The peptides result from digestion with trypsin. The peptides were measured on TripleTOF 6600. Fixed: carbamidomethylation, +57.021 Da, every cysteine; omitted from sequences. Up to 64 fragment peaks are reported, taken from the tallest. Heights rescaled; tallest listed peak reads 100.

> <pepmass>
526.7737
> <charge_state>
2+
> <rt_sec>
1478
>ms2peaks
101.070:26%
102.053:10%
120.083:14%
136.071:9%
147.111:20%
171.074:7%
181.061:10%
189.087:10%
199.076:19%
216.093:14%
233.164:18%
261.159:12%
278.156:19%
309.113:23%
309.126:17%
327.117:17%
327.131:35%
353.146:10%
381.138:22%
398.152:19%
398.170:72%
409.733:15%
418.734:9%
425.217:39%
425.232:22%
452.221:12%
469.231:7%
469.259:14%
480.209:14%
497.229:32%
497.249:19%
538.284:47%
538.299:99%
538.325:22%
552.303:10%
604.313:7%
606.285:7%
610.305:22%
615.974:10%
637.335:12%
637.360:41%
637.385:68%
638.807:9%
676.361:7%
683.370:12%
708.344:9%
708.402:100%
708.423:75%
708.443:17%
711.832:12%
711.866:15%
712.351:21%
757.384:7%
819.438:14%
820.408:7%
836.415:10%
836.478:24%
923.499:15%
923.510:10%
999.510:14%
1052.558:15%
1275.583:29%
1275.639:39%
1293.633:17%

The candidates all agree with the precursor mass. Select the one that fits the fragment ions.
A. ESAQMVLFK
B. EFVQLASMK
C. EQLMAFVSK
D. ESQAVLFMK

D, ESQAVLFMK. Totals of matched b and y ions: 5 for A, 3 for B, 2 for C and 8 for D.

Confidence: near certain, 99%
Peak assignments: 101.070 imm(Q); 102.053 a1; 120.083 imm(F); 147.111 y1; 189.087 a2; 278.156 y2; 327.131 b3-H2O; 398.170 b4-H2O; 418.734 y7++; 425.217 y3; 497.229 b5-H2O; 538.299 y4; 610.305 b6-H2O; 637.360 y5; 708.402 y6; 757.384 b7-H2O; 819.438 y7-NH3; 836.478 y7; 923.499 y8